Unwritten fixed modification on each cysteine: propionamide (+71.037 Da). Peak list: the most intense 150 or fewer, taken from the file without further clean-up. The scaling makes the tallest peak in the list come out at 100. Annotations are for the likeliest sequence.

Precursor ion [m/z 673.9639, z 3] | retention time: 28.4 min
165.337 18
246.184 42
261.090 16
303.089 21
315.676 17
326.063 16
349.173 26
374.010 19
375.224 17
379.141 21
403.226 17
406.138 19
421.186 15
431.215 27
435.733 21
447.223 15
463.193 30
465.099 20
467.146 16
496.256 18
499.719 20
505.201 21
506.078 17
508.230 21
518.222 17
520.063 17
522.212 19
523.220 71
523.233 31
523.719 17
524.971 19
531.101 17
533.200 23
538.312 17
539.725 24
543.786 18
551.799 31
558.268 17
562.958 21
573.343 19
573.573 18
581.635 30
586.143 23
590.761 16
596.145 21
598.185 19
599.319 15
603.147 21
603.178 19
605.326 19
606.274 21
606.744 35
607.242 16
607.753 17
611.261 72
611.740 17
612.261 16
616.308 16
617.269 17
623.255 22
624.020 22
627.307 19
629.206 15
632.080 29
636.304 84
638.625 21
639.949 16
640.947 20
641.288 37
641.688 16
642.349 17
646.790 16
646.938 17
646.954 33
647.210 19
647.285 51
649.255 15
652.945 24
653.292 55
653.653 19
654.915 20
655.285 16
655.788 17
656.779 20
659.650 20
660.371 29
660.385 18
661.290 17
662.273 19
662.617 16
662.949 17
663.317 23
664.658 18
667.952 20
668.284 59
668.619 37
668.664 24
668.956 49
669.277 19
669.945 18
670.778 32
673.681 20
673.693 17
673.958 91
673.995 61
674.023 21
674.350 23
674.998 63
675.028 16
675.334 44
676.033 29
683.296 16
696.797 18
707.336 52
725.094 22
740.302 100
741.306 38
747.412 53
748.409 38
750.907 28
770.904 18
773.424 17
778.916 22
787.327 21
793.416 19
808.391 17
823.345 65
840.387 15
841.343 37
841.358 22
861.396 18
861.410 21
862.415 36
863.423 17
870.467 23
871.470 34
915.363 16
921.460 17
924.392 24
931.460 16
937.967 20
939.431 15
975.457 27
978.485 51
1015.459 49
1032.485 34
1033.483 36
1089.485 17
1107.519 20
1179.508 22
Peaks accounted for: 740.302: b(6), 673.958: precursor^3, 636.304: y(5), 611.261: b(5), 523.220: y(4), 823.345: b(7)-H2O, 668.284: precursor-NH3^3, 707.336: y(6), 1015.459: y(10)-NH3, 668.956: precursor-NH3^3 M+2, 741.306: b(6) M+1, 668.619: precursor-NH3^3 M+1, 1033.483: y(10) M+1, 606.744: b(11)-H2O^2, 1032.485: y(10), 975.457: y(9), 431.215: y(8)^2, 349.173: y(3), 924.392: b(8)-CH4SO, 841.358: b(7), 1179.508: y(11), 505.201: y(4)-H2O, 508.230: y(10)-NH3^2, 861.410: y(8), 667.952: precursor-H2O^3, 696.797: y(13)-NH3^2, 612.261: b(5) M+1, 607.242: b(11)-H2O^2 M+1, 421.186: b(7)^2
Rank 1: HLDACETM[Oxidation]GNAT[Dehydrated]AICSDK
Est. probability: 80%
Close rivals: -
Precursor neutral mass: 2018.870 Da

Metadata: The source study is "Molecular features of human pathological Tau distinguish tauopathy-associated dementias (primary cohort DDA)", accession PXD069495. Sample species: Homo sapiens. Recorded for this sample: material: cerebral cortex; clinical group: Alzheimer disease; extract: sarkosyl-insoluble fraction. enzyme=trypsin. These spectra were measured on timsTOF Pro.